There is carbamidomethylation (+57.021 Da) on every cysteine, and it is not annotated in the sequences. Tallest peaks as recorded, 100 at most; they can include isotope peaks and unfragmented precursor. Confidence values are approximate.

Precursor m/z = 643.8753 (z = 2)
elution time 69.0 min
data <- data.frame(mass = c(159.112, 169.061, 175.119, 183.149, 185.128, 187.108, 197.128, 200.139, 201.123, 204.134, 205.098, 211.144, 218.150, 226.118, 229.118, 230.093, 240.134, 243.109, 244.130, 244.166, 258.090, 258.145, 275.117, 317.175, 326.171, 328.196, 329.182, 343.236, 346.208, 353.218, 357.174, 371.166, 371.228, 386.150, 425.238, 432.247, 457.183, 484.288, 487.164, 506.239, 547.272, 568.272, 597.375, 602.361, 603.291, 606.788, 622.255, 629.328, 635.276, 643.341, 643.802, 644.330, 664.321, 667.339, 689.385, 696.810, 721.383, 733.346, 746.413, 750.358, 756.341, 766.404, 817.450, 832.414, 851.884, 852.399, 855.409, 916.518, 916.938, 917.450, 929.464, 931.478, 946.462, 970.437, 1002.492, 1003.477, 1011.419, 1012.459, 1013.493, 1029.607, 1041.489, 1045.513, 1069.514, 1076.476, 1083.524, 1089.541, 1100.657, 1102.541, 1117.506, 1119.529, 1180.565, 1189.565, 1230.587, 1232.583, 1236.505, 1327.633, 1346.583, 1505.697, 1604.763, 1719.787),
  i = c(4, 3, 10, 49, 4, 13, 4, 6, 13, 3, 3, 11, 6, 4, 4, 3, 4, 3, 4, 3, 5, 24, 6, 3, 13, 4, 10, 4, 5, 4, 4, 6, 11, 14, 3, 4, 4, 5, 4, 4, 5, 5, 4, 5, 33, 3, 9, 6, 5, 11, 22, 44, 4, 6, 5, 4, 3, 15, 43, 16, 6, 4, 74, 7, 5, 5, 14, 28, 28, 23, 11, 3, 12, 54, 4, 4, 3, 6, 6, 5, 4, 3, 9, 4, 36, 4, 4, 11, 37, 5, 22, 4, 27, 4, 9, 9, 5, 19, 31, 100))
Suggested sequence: SVALVAGSGASVLR (almost certain)
Mods: none | Calculated monoisotopic mass: 1285.7354 Da | Share of listed intensity explained: 20% | Bond coverage: 8 of 13 | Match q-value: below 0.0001 | Observed mass: 1285.736 Da | Order not fixed by the main ion series: S1-V2, G9-L13
Assigned peaks:
817.450  y9
746.413  y8
916.518  y10
258.145  b3
187.108  b2
371.228  b4
175.119  y1
1029.607  y11
689.385  y7
602.361  y6
353.218  b4-H2O
159.112  a2
240.134  b3-H2O
343.236  a4
Probable second peptide in the scan: DLQYVVSGYNK (2+), giving b2 229.118, b3 357.174, y5 568.272, y6 667.339, y7 766.404

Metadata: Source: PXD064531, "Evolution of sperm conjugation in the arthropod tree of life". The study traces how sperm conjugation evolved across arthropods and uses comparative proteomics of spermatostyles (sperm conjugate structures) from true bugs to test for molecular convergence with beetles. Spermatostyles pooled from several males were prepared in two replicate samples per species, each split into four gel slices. The sample: organism: Cuerna striata; material: spermatostyles (pooled from several males); extract: SDS-PAGE gel slice, in-gel tryptic digest; fraction: gel slice 2. Digestion of the proteins employed trypsin. Acquisition instrument: Orbitrap Fusion Lumos.